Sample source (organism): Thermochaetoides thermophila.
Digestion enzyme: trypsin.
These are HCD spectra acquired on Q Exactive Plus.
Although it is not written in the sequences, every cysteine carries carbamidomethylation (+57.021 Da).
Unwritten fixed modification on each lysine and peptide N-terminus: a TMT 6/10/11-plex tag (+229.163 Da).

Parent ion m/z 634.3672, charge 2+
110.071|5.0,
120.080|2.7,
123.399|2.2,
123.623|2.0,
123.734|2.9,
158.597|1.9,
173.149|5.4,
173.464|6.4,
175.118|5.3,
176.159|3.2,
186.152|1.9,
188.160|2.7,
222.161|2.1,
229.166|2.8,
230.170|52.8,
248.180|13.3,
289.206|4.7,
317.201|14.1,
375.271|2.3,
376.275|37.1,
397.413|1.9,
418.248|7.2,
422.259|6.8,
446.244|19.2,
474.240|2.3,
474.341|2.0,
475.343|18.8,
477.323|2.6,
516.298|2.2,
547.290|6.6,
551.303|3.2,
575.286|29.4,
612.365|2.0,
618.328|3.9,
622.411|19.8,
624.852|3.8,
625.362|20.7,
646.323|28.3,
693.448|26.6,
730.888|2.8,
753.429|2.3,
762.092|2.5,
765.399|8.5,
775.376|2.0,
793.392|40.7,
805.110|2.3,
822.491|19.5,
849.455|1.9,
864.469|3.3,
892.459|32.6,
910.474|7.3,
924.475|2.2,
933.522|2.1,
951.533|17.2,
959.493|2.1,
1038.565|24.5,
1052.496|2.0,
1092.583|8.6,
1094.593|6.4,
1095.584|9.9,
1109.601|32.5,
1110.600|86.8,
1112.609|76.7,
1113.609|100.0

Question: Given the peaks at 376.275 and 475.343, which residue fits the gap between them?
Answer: Between the peaks lies a gap of 99.068, matching valine (V), for which the residue mass is 99.068.

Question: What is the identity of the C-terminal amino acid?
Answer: K, lysine.

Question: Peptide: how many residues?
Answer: Peptide length = 7 residues.

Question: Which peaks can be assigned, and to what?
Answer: 376.275 = y1 +K | 475.343 = y2 +V | 622.411 = y3 +F | 693.448 = y4 +A | 822.491 = y5 +E | 951.533 = y6 +E | 317.201 = b1 +S | 446.244 = b2 +E | 575.286 = b3 +E | 646.323 = b4 +A | 793.392 = b5 +F | 892.459 = b6 +V | 933.522 = y6-H2O | 775.376 = b5-H2O | 289.206 = a1 | 418.248 = a2 | 547.290 = a3 | 618.328 = a4 | 765.399 = a5 | 864.469 = a6 | 625.362 = prec-H2O(2+) | 120.080 = imm(F) | 230.170 = tag ion

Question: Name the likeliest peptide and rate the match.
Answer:
- SEEAFVK | firm

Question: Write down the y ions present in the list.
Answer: y1, y2, y3, y4, y5 and y6.

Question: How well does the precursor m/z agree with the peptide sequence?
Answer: Calculated m/z: 634.3686; error: -2.1 ppm.

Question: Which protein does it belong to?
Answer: protein disulfide-isomerase (CTHT_0065740, G0SGB6, Chaetomium thermophilum), residues 238 to 244.

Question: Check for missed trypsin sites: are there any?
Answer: No, none.